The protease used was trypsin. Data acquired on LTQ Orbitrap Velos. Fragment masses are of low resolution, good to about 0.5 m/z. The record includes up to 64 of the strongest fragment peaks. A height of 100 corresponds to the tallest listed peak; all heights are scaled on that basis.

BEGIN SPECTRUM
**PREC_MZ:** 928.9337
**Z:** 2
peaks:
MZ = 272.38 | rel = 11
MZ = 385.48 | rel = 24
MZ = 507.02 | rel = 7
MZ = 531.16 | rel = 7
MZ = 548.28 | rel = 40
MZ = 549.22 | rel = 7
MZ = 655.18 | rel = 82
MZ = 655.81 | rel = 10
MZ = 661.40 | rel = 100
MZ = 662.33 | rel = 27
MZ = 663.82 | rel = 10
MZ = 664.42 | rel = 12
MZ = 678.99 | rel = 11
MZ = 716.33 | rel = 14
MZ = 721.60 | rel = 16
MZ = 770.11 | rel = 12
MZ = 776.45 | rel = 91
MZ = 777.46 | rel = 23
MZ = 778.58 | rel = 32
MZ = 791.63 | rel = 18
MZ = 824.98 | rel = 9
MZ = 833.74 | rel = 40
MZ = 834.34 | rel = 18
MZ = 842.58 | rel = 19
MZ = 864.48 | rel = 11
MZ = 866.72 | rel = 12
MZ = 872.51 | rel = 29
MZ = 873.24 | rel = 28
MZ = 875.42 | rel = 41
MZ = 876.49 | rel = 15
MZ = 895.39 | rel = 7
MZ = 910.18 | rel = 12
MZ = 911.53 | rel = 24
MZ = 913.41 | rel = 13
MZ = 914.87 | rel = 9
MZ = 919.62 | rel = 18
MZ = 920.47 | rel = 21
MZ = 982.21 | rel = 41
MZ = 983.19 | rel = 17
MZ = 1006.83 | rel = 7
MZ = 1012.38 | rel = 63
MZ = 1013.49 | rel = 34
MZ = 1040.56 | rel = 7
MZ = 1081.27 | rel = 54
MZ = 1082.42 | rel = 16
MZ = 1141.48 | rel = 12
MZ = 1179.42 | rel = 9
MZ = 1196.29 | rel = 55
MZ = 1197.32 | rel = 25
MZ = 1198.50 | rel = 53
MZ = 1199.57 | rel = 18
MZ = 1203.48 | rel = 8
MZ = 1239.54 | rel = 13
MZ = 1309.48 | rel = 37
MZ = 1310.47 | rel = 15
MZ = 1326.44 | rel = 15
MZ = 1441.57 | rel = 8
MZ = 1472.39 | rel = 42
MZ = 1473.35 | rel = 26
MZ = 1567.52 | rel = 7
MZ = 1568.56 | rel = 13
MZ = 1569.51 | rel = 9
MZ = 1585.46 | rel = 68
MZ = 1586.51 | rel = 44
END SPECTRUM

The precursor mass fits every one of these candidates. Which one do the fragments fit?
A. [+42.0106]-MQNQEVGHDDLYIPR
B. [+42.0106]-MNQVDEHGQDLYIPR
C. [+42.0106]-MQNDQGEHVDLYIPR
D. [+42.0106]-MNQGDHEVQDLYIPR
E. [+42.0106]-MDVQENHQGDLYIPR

Chosen: C ([+42.0106]-MQNDQGEHVDLYIPR). Matches (b and y ions) = 15 for A, 15 for B, 25 for C, 15 for D and 14 for E.

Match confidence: 99%
Marked peaks:
mz,ion
661.40,y5
776.45,y6
655.18,b11^2
1585.46,b13
1012.38,y8
1196.29,b10
1081.27,b9
1198.50,y10
1586.51,b13 13C
1472.39,b12
875.42,y7
982.21,b8
548.28,y4
1309.48,b11
1013.49,y8 13C
778.58,y13^2
662.33,y5 13C
1473.35,b12 13C
1197.32,b10 13C
777.46,y6 13C
842.58,y14^2
1199.57,y10 13C
919.62,p-H2O^2
983.19,b8 13C
721.60,y12^2
1082.42,b9 13C
1310.47,b11 13C
1326.44,y11
876.49,y7 13C
716.33,b6
1568.56,b13-NH3
1141.48,y9
663.82,y11^2
1179.42,b10-NH3
1569.51,b13-NH3 13C
1441.57,y12
507.02,y8^2
549.22,y4 13C
1567.52,b13-H2O